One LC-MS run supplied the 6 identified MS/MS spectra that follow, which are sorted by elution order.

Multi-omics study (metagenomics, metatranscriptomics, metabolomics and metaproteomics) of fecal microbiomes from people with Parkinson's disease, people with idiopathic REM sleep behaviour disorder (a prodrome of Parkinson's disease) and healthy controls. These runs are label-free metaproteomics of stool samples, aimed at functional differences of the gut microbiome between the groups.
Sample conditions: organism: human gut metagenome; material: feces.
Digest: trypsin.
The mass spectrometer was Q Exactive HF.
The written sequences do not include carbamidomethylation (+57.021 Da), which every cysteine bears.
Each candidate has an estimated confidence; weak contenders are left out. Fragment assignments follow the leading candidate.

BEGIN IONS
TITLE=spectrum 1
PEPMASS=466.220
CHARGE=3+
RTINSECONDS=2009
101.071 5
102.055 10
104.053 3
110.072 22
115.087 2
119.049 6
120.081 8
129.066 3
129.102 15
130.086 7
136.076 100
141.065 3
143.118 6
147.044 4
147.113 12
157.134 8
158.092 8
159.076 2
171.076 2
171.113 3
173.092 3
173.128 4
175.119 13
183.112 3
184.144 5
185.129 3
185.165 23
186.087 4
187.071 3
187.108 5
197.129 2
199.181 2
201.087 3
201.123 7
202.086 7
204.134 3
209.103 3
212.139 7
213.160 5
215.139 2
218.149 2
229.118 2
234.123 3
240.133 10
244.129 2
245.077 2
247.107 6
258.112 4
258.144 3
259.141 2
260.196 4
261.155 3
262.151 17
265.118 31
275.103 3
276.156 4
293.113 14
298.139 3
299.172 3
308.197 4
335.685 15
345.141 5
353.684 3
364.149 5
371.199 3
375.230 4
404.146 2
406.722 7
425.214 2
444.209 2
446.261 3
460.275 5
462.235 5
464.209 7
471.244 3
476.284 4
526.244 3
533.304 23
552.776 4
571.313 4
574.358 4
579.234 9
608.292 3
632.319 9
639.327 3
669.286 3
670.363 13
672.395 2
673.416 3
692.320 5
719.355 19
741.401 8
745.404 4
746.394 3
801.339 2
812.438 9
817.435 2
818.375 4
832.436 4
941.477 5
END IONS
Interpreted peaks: 102.055 [immonium E], 110.072 [immonium H], 136.076 [immonium Y], 141.065 [internal GT-H2O], 158.092 [y1-NH3], 159.076 [internal GT], 173.092 [internal EA-CO], 173.128 [internal TV-CO], 175.119 [y1], 183.112 [internal TV-H2O], 201.087 [internal EA], 201.123 [internal TV], 209.103 [internal AH], 240.133 [internal GTV-H2O], 258.144 [internal GTV], 259.141 [y2-NH3], 265.118 [a2], 275.103 [b2-H2O], 293.113 [b2], 335.685 [y6 2+], 364.149 [internal YEA], 406.722 [y8 2+], 462.235 [y9-H2O 2+], 471.244 [y9 2+], 476.284 [y4], 533.304 [y5], 552.776 [y10 2+], 608.292 [y11-H2O 2+], 670.363 [y6], 741.401 [y7], 812.438 [y8], 941.477 [y9]
Potential peptides:
* YEYEAAHGTVTR - almost certain, 99%
Observed mass: 1395.638 Da

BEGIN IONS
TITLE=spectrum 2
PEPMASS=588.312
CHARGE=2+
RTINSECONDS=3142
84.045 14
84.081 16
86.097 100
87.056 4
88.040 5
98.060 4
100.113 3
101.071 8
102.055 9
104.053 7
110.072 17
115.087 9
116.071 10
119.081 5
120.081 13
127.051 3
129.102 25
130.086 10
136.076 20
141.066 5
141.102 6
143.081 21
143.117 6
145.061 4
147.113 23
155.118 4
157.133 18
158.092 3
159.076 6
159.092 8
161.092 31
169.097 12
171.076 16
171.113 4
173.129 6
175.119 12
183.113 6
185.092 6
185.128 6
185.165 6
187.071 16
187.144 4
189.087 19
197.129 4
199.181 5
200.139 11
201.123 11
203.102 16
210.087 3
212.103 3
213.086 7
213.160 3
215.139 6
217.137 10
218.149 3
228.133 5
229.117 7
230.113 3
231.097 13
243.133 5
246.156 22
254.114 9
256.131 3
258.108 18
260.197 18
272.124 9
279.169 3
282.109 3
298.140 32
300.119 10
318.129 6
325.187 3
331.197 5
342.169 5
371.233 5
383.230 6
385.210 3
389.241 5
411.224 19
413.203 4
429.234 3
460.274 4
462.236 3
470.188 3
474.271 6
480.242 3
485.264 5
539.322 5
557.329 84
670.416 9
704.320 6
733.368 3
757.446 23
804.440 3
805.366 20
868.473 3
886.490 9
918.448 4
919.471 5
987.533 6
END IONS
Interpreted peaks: 84.045 [immonium E-H2O], 84.081 [immonium K-NH3], 86.097 [immonium L/I], 102.055 [immonium E], 129.102 [y1-H2O], 130.086 [y1-NH3], 147.113 [y1], 161.092 [a2], 171.076 [b2-H2O], 189.087 [b2], 260.197 [y2], 272.124 [b3-H2O], 279.169 [y5 2+], 298.140 [internal PAE], 300.119 [internal STE-H2O], 318.129 [internal STE], 371.233 [y3-H2O], 389.241 [y3], 411.224 [internal IPAE], 460.274 [y4], 485.264 [y9-H2O 2+], 539.322 [y5-H2O], 557.329 [y5], 670.416 [y6], 757.446 [y7], 868.473 [y8-H2O], 886.490 [y8], 987.533 [y9]
Potential peptides:
* TSTESIPAELK - almost certain, 99%
Observed mass: 1174.609 Da

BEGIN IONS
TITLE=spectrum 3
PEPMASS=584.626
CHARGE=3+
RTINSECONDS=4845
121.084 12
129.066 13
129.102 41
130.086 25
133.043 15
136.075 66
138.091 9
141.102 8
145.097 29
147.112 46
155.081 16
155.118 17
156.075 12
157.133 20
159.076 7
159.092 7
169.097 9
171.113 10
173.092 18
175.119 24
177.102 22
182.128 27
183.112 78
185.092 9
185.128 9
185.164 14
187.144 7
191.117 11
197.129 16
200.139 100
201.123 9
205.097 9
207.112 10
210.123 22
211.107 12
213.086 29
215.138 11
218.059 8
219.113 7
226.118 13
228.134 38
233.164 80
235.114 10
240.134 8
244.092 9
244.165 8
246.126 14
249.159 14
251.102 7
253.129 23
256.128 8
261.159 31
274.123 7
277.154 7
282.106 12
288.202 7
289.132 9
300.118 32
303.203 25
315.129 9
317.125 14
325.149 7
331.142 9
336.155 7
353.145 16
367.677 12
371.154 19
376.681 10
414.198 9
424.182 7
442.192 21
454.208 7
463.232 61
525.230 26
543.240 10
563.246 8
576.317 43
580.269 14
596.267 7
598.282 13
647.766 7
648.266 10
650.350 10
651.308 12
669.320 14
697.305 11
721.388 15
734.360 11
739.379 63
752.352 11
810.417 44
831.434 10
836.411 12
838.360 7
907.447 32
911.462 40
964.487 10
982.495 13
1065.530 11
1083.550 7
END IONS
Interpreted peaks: 129.102 [y1-H2O], 130.086 [y1-NH3], 133.043 [immonium C(cam)], 136.075 [immonium Y], 147.112 [y1], 200.139 [a2], 210.123 [b2-H2O], 211.107 [b2-NH3], 228.134 [b2], 282.106 [internal PDS-H2O], 300.118 [internal PDS], 303.203 [y3], 317.125 [internal CGV], 331.142 [internal LCG], 336.155 [internal TAY], 371.154 [internal PDSA], 442.192 [internal PDSAA], 463.232 [y4], 543.240 [internal PDSAAT], 576.317 [y5], 580.269 [b6-H2O], 598.282 [b6], 651.308 [b7-H2O], 669.320 [b7], 739.379 [y6], 752.352 [b8-H2O], 810.417 [y7], 911.462 [y8], 964.487 [y9-H2O], 982.495 [y9], 1065.530 [y10-H2O], 1083.550 [y10]
Potential peptides:
* QVPDSAATATAYLCGVK - almost certain, 99%
Observed mass: 1750.856 Da

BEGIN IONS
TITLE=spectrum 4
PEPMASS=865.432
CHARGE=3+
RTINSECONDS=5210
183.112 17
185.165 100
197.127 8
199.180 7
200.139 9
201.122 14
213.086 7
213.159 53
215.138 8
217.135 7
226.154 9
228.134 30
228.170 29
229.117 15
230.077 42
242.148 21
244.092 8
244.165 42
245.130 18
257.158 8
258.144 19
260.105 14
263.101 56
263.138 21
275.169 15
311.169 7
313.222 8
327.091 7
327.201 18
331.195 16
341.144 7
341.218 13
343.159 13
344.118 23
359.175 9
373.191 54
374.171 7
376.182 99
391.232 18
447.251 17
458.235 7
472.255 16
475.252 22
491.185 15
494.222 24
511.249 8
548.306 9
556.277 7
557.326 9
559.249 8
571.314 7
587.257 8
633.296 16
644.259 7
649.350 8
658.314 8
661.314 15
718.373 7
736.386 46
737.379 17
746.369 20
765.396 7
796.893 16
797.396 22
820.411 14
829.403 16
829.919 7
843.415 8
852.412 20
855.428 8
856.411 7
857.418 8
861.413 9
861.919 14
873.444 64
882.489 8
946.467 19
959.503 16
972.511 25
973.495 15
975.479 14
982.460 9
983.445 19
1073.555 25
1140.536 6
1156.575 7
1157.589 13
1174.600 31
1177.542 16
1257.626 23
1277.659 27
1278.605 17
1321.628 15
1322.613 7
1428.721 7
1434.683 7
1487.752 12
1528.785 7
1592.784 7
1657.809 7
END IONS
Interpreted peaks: 185.165 [a2], 213.159 [b2], 257.158 [y2-H2O], 258.144 [y2-NH3], 275.169 [y2], 327.201 [b3], 343.159 [internal LND], 344.118 [internal NDN], 447.251 [y4], 491.185 [internal NDNF], 548.306 [y5], 556.277 [b5], 649.350 [y6], 661.314 [y12 2+], 718.373 [y7-H2O], 736.386 [y7], 737.379 [y14-H2O 2+], 746.369 [y14 2+], 796.893 [y15 2+], 797.396 [y15 2+ isotope], 852.412 [y16-H2O 2+], 855.428 [b8-H2O], 856.411 [b8-NH3], 861.413 [y16 2+], 861.919 [y16 2+ isotope], 873.444 [b8], 946.467 [y18 2+], 972.511 [y9], 1073.555 [y10], 1156.575 [y11-H2O], 1157.589 [y11-NH3], 1174.600 [y11], 1321.628 [y12], 1528.785 [y15-CH4SO], 1592.784 [y15]
Potential peptides:
* VLNDNFGIETGLM(ox)TTVHSTTATQK - almost certain, 99%
Observed mass: 2593.274 Da

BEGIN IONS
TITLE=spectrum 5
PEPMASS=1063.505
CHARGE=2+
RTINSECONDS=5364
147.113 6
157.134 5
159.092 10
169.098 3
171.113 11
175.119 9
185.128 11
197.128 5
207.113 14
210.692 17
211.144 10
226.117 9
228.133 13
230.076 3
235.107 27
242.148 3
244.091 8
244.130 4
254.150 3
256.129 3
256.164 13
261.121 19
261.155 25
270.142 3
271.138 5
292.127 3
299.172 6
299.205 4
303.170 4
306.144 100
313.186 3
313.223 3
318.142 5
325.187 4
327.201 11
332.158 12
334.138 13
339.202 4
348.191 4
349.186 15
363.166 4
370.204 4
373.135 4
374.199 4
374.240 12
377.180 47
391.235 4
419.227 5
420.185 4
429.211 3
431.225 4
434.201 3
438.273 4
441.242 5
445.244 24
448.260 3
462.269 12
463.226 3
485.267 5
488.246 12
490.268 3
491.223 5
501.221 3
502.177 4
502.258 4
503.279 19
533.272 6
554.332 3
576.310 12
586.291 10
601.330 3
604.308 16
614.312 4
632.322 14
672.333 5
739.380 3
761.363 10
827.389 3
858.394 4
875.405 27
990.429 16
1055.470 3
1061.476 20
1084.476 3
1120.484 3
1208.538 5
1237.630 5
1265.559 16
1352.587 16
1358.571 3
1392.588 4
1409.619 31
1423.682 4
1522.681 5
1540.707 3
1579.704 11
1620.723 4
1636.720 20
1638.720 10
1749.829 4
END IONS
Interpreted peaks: 147.113 [y1], 157.134 [internal AL-CO], 171.113 [internal LG], 185.128 [internal AL], 207.113 [internal AY-CO], 228.133 [internal LN], 230.076 [internal DN], 235.107 [internal AY], 242.148 [internal ALG], 244.091 [internal NE], 244.130 [y2-NH3], 261.155 [y2], 292.127 [internal SGF], 299.172 [internal ALGG], 306.144 [b3], 334.138 [internal FAD], 348.191 [internal YAL], 349.186 [a4], 363.166 [internal SGFA], 373.135 [internal NEE], 374.240 [y3], 377.180 [b4], 419.227 [internal AYAL], 462.269 [a5], 485.267 [y4-H2O], 490.268 [b5], 502.177 [internal NEEE], 503.279 [y4], 576.310 [a7], 586.291 [b7-H2O], 604.308 [b7], 614.312 [y5-H2O], 632.322 [y5], 761.363 [y6], 858.394 [y7-NH3], 875.405 [y7], 990.429 [y8], 1061.476 [y9], 1208.538 [y10], 1265.559 [y11], 1352.587 [y12], 1392.588 [y13-NH3], 1409.619 [y13], 1522.681 [y14], 1579.704 [y15], 1636.720 [y16], 1749.829 [y17]
Potential peptides:
* AAYALGGLGSGFADNEEELNK - almost certain, 99%
Observed mass: 2124.995 Da

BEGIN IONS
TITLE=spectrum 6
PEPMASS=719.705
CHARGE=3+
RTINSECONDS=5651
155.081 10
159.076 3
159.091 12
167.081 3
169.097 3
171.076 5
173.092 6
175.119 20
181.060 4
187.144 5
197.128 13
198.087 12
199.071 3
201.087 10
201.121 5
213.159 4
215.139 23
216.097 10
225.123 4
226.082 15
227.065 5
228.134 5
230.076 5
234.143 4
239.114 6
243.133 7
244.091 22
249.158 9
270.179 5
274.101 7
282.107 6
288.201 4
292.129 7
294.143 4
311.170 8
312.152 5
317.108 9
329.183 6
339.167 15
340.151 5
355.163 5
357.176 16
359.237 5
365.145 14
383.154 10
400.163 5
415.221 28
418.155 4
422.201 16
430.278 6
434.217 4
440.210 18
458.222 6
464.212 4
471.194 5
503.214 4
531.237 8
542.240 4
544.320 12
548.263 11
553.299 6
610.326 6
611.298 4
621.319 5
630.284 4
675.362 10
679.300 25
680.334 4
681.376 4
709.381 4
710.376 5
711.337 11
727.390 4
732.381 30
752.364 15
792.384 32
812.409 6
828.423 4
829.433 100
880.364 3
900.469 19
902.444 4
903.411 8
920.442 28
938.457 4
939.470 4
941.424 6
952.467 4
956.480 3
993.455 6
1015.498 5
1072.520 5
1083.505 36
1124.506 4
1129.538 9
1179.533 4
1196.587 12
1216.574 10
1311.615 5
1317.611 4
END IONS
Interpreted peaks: 155.081 [internal PG], 169.097 [internal AP], 175.119 [y1], 198.087 [internal NT-H2O], 213.159 [internal VL], 215.139 [a2], 216.097 [internal NT], 225.123 [b2-H2O], 228.134 [internal IN], 230.076 [internal GGD], 243.133 [b2], 244.091 [internal GDA], 270.179 [internal IGV], 288.201 [y2], 317.108 [internal SGGD], 329.183 [a3], 339.167 [b3-H2O], 340.151 [b3-NH3], 357.176 [b3], 359.237 [y3], 400.163 [internal PGMN], 415.221 [y8 2+], 430.278 [y4], 440.210 [b4-H2O], 458.222 [b4], 542.240 [internal PGMNAA], 544.320 [y5], 553.299 [b5-H2O], 610.326 [b6-H2O], 611.298 [b6-NH3], 675.362 [y6], 709.381 [b7-H2O], 710.376 [b7-NH3], 727.390 [b7], 732.381 [y7], 812.409 [y8-NH3], 829.433 [y8], 900.469 [y9], 1015.498 [y10], 1072.520 [y11], 1129.538 [y12], 1216.574 [y13], 1317.611 [y14]
Potential peptides:
* EINTIGVLTSGGDAPGMNAAIR - almost certain, 99%
Observed mass: 2156.093 Da